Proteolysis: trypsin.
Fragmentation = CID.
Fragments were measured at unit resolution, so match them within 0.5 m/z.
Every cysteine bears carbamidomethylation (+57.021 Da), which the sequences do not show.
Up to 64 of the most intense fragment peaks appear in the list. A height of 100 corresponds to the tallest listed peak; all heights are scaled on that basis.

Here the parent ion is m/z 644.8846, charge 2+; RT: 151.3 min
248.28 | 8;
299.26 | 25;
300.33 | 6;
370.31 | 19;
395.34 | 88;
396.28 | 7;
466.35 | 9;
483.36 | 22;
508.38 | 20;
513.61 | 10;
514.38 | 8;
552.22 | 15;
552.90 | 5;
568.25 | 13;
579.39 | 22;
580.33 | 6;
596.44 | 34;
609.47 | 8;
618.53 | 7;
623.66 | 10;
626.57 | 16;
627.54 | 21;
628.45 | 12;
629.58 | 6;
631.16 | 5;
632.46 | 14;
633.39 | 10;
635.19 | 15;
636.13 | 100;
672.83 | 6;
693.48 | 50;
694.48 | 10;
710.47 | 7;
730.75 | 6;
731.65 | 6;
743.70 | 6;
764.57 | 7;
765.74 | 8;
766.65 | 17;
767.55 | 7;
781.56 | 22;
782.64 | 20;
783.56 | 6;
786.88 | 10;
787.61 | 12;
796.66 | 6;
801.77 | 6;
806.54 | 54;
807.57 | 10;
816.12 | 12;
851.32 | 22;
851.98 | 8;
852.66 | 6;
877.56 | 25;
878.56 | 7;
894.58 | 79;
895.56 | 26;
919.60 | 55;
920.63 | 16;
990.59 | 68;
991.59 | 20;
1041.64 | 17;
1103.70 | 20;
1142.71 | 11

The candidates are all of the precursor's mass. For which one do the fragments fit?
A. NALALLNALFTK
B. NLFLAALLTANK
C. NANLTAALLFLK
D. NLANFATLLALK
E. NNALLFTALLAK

A

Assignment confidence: 99%
Interpreted peaks: y(2) = 248.28, b(3) = 299.26, b(4) = 370.31, y(3) = 395.34, y(3) iso1 = 396.28, b(5)-17 = 466.35, b(5) = 483.36, y(4) = 508.38, y(5) = 579.39, y(5) iso1 = 580.33, b(6) = 596.44, precursor-18(2+) = 636.13, y(6) = 693.48, y(6) iso1 = 694.48, b(7) = 710.47, b(8)-17 = 764.57, b(8) = 781.56, y(7) = 806.54, y(7) iso1 = 807.57, b(9)-17 = 877.56, b(9)-17 iso1 = 878.56, b(9) = 894.58, b(9) iso1 = 895.56, y(8) = 919.60, y(8) iso1 = 920.63, y(9) = 990.59, y(9) iso1 = 991.59, b(10) = 1041.64, y(10) = 1103.70, b(11) = 1142.71